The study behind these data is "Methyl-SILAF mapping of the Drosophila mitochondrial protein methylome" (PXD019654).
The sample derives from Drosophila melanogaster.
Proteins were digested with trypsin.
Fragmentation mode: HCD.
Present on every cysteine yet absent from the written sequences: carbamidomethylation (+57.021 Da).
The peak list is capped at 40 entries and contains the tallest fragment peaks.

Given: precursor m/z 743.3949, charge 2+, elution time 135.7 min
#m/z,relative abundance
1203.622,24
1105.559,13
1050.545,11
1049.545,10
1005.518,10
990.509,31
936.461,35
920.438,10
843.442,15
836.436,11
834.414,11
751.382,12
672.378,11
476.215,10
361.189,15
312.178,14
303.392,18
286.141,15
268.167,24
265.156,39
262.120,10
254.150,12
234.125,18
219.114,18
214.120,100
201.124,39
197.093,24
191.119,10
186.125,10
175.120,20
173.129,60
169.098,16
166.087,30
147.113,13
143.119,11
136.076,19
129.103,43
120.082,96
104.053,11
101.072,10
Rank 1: VNFDKFGQLATVF
Reliability: 99%
Chemical formula: C71H104N16O19; Mass error: +6.0 ppm; Share of listed intensity explained: 61%; Bond coverage: 8 of 12; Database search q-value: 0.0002; Protein: Acetyl-CoA acetyltransferase 1, isoform A (Acat1, Q9W3N9); Protein positions: 242-254; Specificity: one end was not made by the enzyme; Residues whose order the peaks leave open: V1-N2, K5-F6, G7-Q8, A10-T11
Interpreted peaks: 101.072: immonium Q; 120.082: immonium F; 166.087: y1+; 173.129: TV-CO internal; 186.125: a2+; 197.093: b2-NH3+; 201.124: TV internal; 214.120: b2+; 234.125: NF-CO internal; 262.120: NF internal; 265.156: y2+; 361.189: b3+; 476.215: b4+; 751.382: b6+; 936.461: b8+; 1049.545: b9+; 1050.545: b9+ isotope; 1203.622: b11-H2O+